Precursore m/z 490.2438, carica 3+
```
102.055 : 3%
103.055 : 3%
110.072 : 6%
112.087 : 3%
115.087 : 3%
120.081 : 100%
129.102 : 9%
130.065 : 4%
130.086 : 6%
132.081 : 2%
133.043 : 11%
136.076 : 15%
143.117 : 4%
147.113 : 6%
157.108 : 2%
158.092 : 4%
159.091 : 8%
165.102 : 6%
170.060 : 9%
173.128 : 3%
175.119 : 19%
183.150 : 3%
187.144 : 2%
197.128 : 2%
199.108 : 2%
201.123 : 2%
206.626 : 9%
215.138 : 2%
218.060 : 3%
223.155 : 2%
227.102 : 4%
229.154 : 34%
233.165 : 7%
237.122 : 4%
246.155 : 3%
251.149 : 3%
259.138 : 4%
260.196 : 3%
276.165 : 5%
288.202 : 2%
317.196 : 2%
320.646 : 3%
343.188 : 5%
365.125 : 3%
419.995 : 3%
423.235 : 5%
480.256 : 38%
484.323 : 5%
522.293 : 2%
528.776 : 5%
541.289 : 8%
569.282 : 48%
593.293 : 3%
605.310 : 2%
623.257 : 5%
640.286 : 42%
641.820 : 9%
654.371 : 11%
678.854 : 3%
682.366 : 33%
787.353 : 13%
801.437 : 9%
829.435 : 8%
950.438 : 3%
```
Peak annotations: {"120.081": "Imm-F", "569.282": "b4", "640.286": "y5", "480.256": "y4", "682.366": "b5", "175.119": "y1", "787.353": "y6", "133.043": "Imm-C(cam)", "654.371": "a5", "801.437": "a6", "829.435": "b6", "159.091": "Imm-W", "541.289": "a4", "343.188": "b2", "423.235": "y3", "276.165": "y2", "623.257": "y5-NH3", "259.138": "y2-NH3", "227.102": "internal PE", "158.092": "y1-NH3", "320.646": "y5++", "365.125": "internal FC[+57.0215]G", "112.087": "Imm-R-NH3", "102.055": "Imm-E", "218.060": "internal C[+57.0215]G", "199.108": "internal PE-CO", "157.108": "y1-H2O"}
ID: RWPELFC[+57.0215]GFTR, almost certain
Mods: carbamidomethylation on C7 | Calculated monoisotopic mass: 1467.7081 Da | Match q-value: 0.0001

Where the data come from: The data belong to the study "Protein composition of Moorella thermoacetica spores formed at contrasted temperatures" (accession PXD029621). Organism: Moorella thermoacetica ATCC 39073. The sample: strain: ATCC 39073; material: spores; treatment: sporulation at 55 °C; medium: meat liver agar; extract: total spore protein extract. Digestion of the proteins employed trypsin. MS/MS on Exactive Plus, fragmentation by HCD.